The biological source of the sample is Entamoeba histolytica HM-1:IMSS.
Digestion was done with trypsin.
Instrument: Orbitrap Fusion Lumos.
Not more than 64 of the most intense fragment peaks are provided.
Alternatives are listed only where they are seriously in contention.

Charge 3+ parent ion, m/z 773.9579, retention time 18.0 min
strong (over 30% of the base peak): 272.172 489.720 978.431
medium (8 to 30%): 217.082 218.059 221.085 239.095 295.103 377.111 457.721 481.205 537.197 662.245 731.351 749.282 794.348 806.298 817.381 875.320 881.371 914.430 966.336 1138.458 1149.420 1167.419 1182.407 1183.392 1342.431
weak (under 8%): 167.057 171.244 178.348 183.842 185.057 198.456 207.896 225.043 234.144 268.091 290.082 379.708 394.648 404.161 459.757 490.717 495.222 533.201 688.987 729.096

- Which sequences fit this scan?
  KC[Carbamidomethyl]DEESGC[Carbamidomethyl]TDC[Carbamidomethyl]PSGNQM[Oxidation]NSK
Probability: 99%

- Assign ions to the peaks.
  217.082 is internal-ES; 218.059 is internal-GC[Carbamidomethyl]; 234.144 is y2; 377.111 is internal-C[Carbamidomethyl]TD; 394.648 is b7-H2O^2; 404.161 is b3; 457.721 is y9-CH4SO^2; 481.205 is y9-NH3^2; 489.720 is y9^2; 495.222 is y4; 533.201 is b4; 662.245 is b5; 749.282 is b6; 794.348 is y7; 806.298 is b7; 817.381 is y8-CH4SO; 881.371 is y8; 914.430 is y9-CH4SO; 966.336 is b8; 978.431 is y9; 1138.458 is y10; 1182.407 is b10; 1342.431 is b11

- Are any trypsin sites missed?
  1 missed, following K1.

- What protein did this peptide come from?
  Protein kinase domain-containing protein (EHI_061870, C4MA57), residues 85 to 104.